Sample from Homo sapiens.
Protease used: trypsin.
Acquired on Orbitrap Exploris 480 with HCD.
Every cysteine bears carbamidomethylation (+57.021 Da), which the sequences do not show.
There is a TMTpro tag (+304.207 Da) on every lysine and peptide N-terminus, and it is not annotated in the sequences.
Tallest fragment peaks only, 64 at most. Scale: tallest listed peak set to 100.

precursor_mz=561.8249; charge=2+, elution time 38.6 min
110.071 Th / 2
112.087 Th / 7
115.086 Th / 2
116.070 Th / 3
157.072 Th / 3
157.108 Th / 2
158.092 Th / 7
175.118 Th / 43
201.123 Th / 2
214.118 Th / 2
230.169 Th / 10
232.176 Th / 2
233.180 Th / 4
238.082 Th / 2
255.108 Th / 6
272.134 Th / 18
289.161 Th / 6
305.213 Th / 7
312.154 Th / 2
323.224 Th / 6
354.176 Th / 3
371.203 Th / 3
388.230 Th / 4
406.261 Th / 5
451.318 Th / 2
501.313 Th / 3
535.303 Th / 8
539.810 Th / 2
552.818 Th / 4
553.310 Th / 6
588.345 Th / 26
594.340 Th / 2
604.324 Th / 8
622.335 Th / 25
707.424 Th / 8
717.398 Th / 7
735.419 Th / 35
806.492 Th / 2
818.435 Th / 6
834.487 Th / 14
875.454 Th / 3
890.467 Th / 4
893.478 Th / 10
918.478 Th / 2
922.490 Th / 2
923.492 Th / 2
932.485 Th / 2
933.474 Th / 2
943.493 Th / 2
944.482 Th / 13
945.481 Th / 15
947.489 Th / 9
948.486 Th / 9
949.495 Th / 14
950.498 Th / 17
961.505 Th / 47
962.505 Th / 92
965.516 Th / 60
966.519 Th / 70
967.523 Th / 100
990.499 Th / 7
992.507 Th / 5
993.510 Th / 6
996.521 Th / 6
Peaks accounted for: 175.118 = y1; 289.161 = y2; 388.230 = y3; 501.313 = y4; 588.345 = y5; 406.261 = b1; 535.303 = b2; 622.335 = b3; 735.419 = b4; 834.487 = b5; 157.108 = y1-H2O; 158.092 = y1-NH3; 272.134 = y2-NH3; 371.203 = y3-NH3; 604.324 = b3-H2O; 594.340 = a3; 707.424 = a4; 806.492 = a5; 552.818 = prec-H2O++; 553.310 = prec-NH3++; 112.087 = imm R-NH3; 305.213 = tag ion
Candidates, best first:
#1 TESLVNR (very strong)
Molecular formula: C41[13C]7H84N12[15N]2O16
Error: -1.1 ppm
Bonds covered: 6 of 6